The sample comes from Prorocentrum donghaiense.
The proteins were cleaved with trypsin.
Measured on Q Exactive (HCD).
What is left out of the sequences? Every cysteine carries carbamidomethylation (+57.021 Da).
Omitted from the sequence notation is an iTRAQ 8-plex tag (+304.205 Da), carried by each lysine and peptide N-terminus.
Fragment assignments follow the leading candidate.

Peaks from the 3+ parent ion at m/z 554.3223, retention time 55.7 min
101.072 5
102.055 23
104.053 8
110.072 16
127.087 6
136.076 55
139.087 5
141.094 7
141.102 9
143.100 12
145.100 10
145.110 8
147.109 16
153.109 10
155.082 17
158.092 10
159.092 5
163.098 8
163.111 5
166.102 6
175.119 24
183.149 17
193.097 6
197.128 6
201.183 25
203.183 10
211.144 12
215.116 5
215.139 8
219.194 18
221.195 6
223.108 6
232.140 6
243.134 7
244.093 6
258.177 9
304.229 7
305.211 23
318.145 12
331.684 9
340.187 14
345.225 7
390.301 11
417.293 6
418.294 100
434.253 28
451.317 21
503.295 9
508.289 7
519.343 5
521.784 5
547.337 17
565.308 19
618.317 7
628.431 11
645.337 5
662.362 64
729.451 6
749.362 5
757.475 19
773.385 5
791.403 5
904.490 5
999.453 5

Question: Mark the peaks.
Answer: 418.294 b1, 662.362 y6, 136.076 imm(Y), 175.119 y1, 102.055 imm(E), 305.211 intact tag, 565.308 y5, 757.475 b4, 155.082 internal-PG, 183.149 internal-PL-CO, 340.187 internal-PLE, 211.144 internal-PL, 318.145 internal-PGY, 628.431 b3, 390.301 a1, 158.092 y1-NH3, 331.684 y6²⁺, 215.139 internal-LE-CO, 243.134 internal-LE, 345.225 y3, 508.289 y4, 127.087 internal-PG-CO, 232.140 y2, 904.490 y8, 791.403 y7, 645.337 y6-NH3, 215.116 y2-NH3

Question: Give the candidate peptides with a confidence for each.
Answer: LPLELEPGYLGR (99%)

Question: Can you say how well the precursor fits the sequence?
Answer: Error -3.1 ppm vs. calculated m/z 554.3240.